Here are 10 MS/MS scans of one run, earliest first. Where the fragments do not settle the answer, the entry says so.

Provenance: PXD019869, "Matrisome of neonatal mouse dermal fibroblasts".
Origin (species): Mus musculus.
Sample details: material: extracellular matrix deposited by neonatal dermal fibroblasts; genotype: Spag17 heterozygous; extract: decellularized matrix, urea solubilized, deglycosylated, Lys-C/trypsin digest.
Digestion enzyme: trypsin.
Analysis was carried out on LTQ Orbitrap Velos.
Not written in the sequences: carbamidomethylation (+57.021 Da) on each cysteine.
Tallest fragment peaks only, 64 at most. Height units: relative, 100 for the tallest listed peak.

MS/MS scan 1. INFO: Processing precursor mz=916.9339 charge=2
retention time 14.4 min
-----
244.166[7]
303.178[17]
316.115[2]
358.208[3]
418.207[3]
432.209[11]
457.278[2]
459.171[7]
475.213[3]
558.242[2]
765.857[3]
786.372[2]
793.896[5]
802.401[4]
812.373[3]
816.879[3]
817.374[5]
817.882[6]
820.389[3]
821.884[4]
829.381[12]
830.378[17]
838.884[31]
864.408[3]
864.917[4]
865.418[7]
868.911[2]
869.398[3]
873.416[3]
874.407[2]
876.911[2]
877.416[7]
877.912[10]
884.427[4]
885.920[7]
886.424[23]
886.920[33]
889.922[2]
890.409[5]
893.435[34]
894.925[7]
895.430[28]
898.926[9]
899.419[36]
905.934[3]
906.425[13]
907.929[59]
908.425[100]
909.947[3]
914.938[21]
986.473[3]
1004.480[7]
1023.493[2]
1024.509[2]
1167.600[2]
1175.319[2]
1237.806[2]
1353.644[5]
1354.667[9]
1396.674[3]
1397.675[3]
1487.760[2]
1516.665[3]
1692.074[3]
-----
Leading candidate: (carb)-GETGLRGDTGNTGRDGAR
Probability: 0.40
Peak identities: 303.178 y(3), 418.207 y(4), 765.857 b(15)^2, 793.896 y(16)-NH3^2, 802.401 y(16)^2, 829.381 b(8), 886.424 y(9)-NH3, 907.929 p-H2O^2, 908.425 p-NH3^2, 986.473 y(10)-H2O, 1004.480 y(10), 1397.675 b(14)-H2O

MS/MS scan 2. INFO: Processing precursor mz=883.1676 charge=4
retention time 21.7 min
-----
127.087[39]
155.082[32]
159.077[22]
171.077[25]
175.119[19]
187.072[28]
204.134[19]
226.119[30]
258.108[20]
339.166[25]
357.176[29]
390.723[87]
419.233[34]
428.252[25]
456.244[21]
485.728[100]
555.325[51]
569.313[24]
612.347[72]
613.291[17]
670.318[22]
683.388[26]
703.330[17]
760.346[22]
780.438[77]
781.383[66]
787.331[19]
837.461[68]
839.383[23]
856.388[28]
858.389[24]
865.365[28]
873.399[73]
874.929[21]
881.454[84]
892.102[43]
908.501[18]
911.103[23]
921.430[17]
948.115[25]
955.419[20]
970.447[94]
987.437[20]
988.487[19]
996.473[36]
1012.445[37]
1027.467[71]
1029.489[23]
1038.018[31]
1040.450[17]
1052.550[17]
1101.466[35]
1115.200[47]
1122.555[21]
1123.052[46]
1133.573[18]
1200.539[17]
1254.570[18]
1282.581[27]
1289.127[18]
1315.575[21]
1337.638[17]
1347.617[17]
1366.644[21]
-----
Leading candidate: GEP(ox)GSVGAQGPP(ox)GPSGEEGKRGSP(ox)GEAGSAGPAGPP(ox)GLR
Probability: 0.30
Peak identities: 159.077 a(2), 175.119 y(1), 187.072 b(2), 226.119 int. AGP, 258.108 int. P(ox)GS, 339.166 int. AGPP(ox), 357.176 int. P(ox)GSV, 390.723 y(8)^2, 419.233 y(9)^2, 555.325 y(5), 612.347 y(6), 683.388 y(7), 703.330 b(23)^3, 780.438 y(8), 837.461 y(9), 856.388 b(10), 892.102 y(29)^3, 908.501 y(10), 911.103 y(30)^3, 996.473 y(33)^3, 1029.489 y(34)^3, 1052.550 y(12), 1115.200 y(37)^3, 1289.127 y(28)^2, 1337.638 y(29)^2

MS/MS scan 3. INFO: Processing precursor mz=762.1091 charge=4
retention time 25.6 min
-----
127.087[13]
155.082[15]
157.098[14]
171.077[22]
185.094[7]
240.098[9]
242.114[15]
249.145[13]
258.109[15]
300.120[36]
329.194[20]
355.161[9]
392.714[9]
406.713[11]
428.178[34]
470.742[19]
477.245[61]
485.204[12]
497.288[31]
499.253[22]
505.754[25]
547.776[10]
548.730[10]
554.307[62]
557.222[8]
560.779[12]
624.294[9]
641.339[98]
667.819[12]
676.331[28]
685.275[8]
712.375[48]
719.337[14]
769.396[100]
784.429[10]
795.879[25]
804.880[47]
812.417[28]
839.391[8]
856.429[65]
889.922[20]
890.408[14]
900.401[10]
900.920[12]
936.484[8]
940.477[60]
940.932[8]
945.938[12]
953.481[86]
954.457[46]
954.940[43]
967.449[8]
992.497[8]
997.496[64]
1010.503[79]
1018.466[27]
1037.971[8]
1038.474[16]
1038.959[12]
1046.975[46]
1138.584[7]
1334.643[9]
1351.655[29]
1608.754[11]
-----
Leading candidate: GHRGFSGLQGPP(ox)GSP(ox)GSP(ox)GEQGPSGASGPAGPR
Probability: 0.70
Peak identities: 127.087 int. GP-CO, 155.082 int. GP, 157.098 int. PS-CO, 171.077 int. P(ox)G, 185.094 int. PS, 240.098 int. EQ-H2O, 242.114 int. GPS, 249.145 y(5)^2, 258.109 int. EQ, 300.120 int. P(ox)GE, 329.194 y(3), 355.161 int. PP(ox)GS, 406.713 b(8)^2, 428.178 int. P(ox)GEQ, 470.742 b(9)^2, 477.245 y(11)^2, 497.288 y(5), 499.253 b(10)^2, 505.754 y(12)^2, 547.776 b(11)^2, 554.307 y(6), 557.222 int. P(ox)GSP(ox)GE, 560.779 y(13)-H2O^2, 641.339 y(7), 667.819 b(14)-NH3^2, 676.331 b(14)^2, 712.375 y(8), 719.337 y(16)^2, 769.396 y(9), 795.879 b(17)-H2O^2, 804.880 b(17)^2, 812.417 b(8), 856.429 y(10), 889.922 b(19)^2, 940.477 b(9), 953.481 y(11), 992.497 y(12)-H2O, 997.496 b(10), 1010.503 y(12), 1018.466 b(21)^2, 1037.971 b(22)-H2O^2, 1038.474 b(22)-H2O^2 M+1, 1046.975 b(22)^2, 1351.655 b(14), 1608.754 b(17)

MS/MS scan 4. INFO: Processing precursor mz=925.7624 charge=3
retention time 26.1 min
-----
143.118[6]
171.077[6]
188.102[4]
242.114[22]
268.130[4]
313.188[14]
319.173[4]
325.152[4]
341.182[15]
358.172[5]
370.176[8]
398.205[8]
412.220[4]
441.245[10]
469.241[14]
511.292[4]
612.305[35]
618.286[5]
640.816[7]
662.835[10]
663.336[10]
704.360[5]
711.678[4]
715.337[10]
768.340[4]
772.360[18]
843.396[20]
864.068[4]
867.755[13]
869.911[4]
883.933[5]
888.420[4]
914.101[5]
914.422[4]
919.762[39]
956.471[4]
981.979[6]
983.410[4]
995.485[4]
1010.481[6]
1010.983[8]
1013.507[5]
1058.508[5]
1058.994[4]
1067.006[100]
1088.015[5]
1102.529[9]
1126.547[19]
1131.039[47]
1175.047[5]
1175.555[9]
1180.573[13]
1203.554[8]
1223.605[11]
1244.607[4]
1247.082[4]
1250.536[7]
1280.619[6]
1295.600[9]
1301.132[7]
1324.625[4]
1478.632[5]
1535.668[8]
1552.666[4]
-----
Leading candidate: QGPSGSSGERGPP(ox)GPMGPP(ox)GLAGPP(ox)GESGR
Probability: 0.70
Peak identities: 171.077 int. P(ox)G, 242.114 int. GPS, 268.130 int. GPP(ox), 319.173 y(3), 325.152 int. GPP(ox)G, 358.172 y(7)^2, 370.176 b(4), 412.220 int. P(ox)GLAG, 612.305 y(13)^2, 618.286 y(6), 640.816 y(14)^2, 715.337 y(7), 768.340 b(17)-NH3^2, 772.360 y(8), 843.396 y(9), 864.068 y(28)^3, 888.420 y(19)^2, 919.762 p-H2O^3, 956.471 y(10), 983.410 b(11)-NH3, 995.485 y(11)-H2O, 1013.507 y(11), 1088.015 y(23)^2, 1126.547 y(12), 1175.047 y(25)^2, 1175.555 y(25)^2 M+1, 1203.554 y(26)^2, 1223.605 y(13), 1247.082 y(27)^2, 1250.536 b(14)-NH3, 1280.619 y(14), 1295.600 y(28)^2, 1478.632 b(16)-NH3, 1535.668 b(17)-NH3, 1552.666 b(17)

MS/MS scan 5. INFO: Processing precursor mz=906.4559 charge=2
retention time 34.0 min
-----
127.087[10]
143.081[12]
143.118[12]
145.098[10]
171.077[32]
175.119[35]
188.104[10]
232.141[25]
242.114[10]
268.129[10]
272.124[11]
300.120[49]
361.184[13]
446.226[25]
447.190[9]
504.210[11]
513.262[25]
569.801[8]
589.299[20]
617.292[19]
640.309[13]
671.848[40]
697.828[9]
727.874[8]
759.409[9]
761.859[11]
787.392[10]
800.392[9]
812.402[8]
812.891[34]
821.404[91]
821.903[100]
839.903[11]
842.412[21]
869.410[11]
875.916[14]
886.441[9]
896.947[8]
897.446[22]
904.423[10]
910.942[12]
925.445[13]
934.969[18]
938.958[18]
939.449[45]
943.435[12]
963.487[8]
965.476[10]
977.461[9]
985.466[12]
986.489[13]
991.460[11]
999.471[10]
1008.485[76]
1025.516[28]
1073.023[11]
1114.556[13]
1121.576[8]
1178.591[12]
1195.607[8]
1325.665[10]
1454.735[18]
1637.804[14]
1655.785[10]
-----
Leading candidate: GLP(ox)GEFGLP(ox)GPAGP(ox)RGER
Probability: 0.20
Close rivals: GLP(ox)GEFGLP(ox)GP(ox)AGPRGER (0.20)
The doubt is over which residue is modified.
Peak identities (best match): 143.081 int. P(ox)G-CO, 143.118 a(2), 171.077 int. P(ox)G, 175.119 y(1), 242.114 int. AGP(ox), 268.129 int. P(ox)GP, 300.120 int. P(ox)GE, 361.184 y(3), 447.190 int. P(ox)GEF, 504.210 int. P(ox)GEFG, 513.262 y(10)^2, 569.801 y(11)^2, 589.299 a(6), 617.292 b(6), 671.848 y(13)^2, 759.409 a(8), 787.392 b(8), 812.402 y(16)-H2O^2, 812.891 y(16)-NH3^2, 821.404 y(16)^2, 821.903 y(16)^2 M+1, 897.446 p-H2O^2, 939.449 b(10)-H2O, 1008.485 y(10)-NH3, 1025.516 y(10), 1121.576 y(11)-NH3, 1178.591 y(12)-NH3, 1195.607 y(12), 1325.665 y(13)-NH3, 1637.804 b(17)

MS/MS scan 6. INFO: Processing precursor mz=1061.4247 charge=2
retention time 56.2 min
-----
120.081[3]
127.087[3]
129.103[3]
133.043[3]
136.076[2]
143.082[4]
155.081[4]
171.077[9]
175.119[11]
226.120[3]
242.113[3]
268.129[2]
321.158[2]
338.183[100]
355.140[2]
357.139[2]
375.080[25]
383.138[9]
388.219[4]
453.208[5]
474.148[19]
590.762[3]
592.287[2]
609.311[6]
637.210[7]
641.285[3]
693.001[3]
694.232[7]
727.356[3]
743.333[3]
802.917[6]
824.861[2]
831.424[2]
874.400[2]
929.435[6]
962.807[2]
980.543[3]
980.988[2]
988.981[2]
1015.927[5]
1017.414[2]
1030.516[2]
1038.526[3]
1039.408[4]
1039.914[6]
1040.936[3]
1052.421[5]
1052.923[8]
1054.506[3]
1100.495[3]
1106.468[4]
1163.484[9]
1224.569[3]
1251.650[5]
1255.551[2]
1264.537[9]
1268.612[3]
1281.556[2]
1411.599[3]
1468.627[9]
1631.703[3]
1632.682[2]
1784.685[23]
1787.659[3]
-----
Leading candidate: not identified

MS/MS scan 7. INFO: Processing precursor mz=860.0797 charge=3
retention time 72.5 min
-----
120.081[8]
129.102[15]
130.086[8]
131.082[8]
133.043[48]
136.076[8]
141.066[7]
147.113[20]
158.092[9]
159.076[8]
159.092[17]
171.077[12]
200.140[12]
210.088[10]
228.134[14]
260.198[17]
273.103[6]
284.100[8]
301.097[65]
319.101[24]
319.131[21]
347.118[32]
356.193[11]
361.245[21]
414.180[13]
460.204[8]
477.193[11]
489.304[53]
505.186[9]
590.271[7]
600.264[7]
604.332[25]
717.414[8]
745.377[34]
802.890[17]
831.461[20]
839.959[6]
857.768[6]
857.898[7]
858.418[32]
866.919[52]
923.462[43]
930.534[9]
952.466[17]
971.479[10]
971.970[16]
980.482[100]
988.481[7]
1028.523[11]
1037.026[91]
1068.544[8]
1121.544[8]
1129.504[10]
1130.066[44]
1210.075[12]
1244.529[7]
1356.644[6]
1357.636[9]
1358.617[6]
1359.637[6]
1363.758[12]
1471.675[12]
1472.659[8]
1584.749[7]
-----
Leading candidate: GTCWLNIQDNRCEVNIN(deam)GATLK with an M+1 precursor
Probability: 0.90
Elemental formula: C107H173N33O37S2
Share of listed intensity explained: 75%
Bond coverage: 17 of 21
From protein: Fibrillin-2 (Fbn2, Q61555)
Taxon: Mus musculus
Peak identities: 129.102 y(1)-H2O, 130.086 y(1)-NH3, 131.082 a(2), 133.043 imm(C(cam)), 141.066 b(2)-H2O, 147.113 y(1), 159.076 b(2), 159.092 imm(W), 200.140 int. LN-CO, 228.134 int. LN, 260.198 y(2), 301.097 b(3)-H2O, 347.118 int. CW, 356.193 int. NIQ, 361.245 y(3), 460.204 int. CWL, 477.193 a(4), 489.304 y(5), 505.186 b(4), 600.264 b(5)-H2O, 604.332 y(6), 717.414 y(7), 745.377 y(13)^2, 802.890 y(14)^2, 831.461 y(8), 866.919 y(15)^2, 923.462 y(16)^2, 930.534 y(9), 971.479 y(17)-H2O^2, 971.970 y(17)-NH3^2, 980.482 y(17)^2, 1037.026 y(18)^2, 1121.544 y(19)-NH3^2, 1130.066 y(19)^2, 1210.075 y(20)^2, 1358.617 b(11)

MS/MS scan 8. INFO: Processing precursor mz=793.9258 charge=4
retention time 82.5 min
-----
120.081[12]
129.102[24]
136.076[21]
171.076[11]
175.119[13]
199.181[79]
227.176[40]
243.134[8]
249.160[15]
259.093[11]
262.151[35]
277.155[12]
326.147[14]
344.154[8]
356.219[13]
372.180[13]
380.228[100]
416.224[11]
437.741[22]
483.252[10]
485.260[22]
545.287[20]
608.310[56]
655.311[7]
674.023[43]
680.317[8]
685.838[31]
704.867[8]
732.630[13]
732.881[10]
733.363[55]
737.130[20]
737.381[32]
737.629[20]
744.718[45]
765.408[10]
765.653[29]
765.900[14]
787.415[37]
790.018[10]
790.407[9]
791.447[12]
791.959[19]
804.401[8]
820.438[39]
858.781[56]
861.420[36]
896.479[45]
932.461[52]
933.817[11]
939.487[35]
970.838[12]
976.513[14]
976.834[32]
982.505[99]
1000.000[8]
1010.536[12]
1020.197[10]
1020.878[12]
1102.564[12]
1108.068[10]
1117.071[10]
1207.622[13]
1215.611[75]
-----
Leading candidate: IIEELDVKPDGTRVAIAQFSDDVRLESR with an M+1 precursor
Probability: 0.90
Elemental formula: C137H227N39O47
Share of listed intensity explained: 56%
Bond coverage: 13 of 27
From protein: Collagen alpha-3(VI) chain (Col6a3, E9PWQ3)
Taxon: Mus musculus
Peak identities: 120.081 imm(F), 175.119 y(1), 199.181 a(2), 227.176 b(2), 243.134 int. IE, 259.093 int. EE, 262.151 y(2), 356.219 b(3), 372.180 int. IEE, 380.228 y(6)^2, 437.741 y(7)^2, 485.260 b(4), 674.023 y(18)^3, 704.867 y(25)^4, 737.130 y(26)^4, 737.381 y(26)^4 M+1, 737.629 y(26)^4 M+2, 744.718 y(20)^3, 787.415 y(21)^3, 820.438 y(22)^3, 858.781 y(23)^3, 896.479 y(24)^3, 939.487 y(25)^3, 970.838 b(26)^3, 982.505 y(26)^3, 1010.536 y(18)^2, 1020.197 y(27)^3, 1108.068 y(20)-NH3^2

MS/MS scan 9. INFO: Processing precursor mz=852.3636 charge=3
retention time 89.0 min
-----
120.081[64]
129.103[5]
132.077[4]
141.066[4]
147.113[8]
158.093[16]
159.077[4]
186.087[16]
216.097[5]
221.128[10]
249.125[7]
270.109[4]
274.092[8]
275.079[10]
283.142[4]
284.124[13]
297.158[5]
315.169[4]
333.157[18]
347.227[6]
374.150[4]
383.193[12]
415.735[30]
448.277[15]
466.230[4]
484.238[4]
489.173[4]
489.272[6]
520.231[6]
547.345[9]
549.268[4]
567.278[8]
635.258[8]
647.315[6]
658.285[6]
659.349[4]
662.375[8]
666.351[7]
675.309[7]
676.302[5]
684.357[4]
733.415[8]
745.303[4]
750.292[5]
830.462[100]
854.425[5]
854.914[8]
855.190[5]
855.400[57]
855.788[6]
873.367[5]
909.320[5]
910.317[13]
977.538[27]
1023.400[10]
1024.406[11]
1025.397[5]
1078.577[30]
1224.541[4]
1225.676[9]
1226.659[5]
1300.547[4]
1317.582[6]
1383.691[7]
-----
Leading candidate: NCVDINECVLNSLLCDN(deam)GQCR with an M+1 precursor
Probability: 0.55
Close rivals: NCVDINECVLN(deam)SLLCDN(deam)GQCR (0.15); NCVDIN(deam)ECVLNSLLCDN(deam)GQCR (0.15)
From protein: Fibrillin-1 (Fbn1, Q61554)
Taxon: Mus musculus
Peak identities (best match): 158.093 y(1)-NH3, 275.079 b(2), 374.150 b(3), 489.173 b(4), 520.231 y(4), 635.258 y(5), 750.292 y(6), 910.317 y(7), 1023.400 y(8), 1024.406 y(8) M+1

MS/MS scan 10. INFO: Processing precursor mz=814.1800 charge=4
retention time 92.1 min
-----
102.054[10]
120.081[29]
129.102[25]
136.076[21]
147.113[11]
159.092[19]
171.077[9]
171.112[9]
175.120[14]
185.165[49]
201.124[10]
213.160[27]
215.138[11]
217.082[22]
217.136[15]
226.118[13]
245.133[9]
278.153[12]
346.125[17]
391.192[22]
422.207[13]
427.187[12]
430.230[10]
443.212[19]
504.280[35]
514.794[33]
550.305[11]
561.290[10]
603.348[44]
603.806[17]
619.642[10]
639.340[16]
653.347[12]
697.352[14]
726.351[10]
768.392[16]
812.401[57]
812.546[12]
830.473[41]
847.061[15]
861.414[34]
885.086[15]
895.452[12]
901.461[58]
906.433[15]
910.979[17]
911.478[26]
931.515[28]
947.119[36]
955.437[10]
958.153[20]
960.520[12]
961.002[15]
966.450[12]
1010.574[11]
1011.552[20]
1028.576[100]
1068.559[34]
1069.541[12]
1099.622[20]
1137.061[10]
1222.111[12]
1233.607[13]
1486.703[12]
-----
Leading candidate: IVDDLTINLCNSVKGPGDLEAPTNLVISER with an M+1 precursor
Probability: 0.80
Peak identities: 102.054 imm(E), 175.120 y(1), 185.165 a(2), 213.160 b(2), 391.192 y(3), 443.212 b(4), 504.280 y(4), 514.794 y(9)^2, 550.305 y(10)^2, 603.348 y(5), 639.340 b(6)-H2O, 830.473 y(7), 931.515 y(8), 1010.574 y(9)-H2O, 1011.552 y(9)-NH3, 1028.576 y(9), 1099.622 y(10), 1233.607 y(23)-NH3^2